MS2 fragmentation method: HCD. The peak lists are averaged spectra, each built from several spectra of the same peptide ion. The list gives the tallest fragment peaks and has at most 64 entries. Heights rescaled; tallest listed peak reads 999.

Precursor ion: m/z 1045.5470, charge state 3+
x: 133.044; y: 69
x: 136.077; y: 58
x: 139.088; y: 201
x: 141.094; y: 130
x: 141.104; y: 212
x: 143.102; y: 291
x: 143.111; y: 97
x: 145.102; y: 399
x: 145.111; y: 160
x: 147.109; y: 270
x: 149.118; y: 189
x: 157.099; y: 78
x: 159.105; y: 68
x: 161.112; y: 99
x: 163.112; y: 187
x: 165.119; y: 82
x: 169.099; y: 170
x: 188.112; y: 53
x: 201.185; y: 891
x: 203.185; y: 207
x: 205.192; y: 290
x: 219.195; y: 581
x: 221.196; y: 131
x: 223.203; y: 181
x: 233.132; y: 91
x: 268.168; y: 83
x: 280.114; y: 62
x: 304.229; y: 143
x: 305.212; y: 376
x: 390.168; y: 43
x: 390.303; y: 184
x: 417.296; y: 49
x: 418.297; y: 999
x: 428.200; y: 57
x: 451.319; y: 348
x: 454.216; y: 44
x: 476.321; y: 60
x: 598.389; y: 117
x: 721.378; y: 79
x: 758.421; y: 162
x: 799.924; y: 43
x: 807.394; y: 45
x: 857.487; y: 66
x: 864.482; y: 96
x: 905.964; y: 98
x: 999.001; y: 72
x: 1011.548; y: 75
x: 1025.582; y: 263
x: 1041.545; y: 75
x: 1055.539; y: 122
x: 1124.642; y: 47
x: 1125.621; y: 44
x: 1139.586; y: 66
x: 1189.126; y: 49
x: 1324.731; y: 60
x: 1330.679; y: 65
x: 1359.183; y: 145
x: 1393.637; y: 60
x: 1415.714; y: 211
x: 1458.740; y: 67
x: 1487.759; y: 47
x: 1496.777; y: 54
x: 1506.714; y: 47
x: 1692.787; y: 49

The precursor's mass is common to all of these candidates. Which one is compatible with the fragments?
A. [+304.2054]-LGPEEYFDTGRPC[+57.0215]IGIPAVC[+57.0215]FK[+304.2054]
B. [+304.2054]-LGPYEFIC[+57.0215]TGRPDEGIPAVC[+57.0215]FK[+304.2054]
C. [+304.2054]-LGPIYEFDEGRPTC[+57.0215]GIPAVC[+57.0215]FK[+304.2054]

It is B, [+304.2054]-LGPYEFIC[+57.0215]TGRPDEGIPAVC[+57.0215]FK[+304.2054].

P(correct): 99%
Matched peaks:
133.044 → immonium C(cam)
136.077 → immonium Y
268.168 → int(GIP)
305.212 → intact tag
390.168 → int(PYE)
390.303 → a1
418.297 → b1
428.200 → int(PAVC[+57.0215])
451.319 → y1
598.389 → y2
758.421 → y3
799.924 → b11(2+)
857.487 → y4
864.482 → b5
905.964 → b13(2+)
999.001 → b15(2+)
1011.548 → b6
1025.582 → y6
1055.539 → b16(2+)
1124.642 → b7
1139.586 → b18(2+)
1189.126 → b19(2+)
1324.731 → y9
1330.679 → y20(2+)
1359.183 → y21(2+)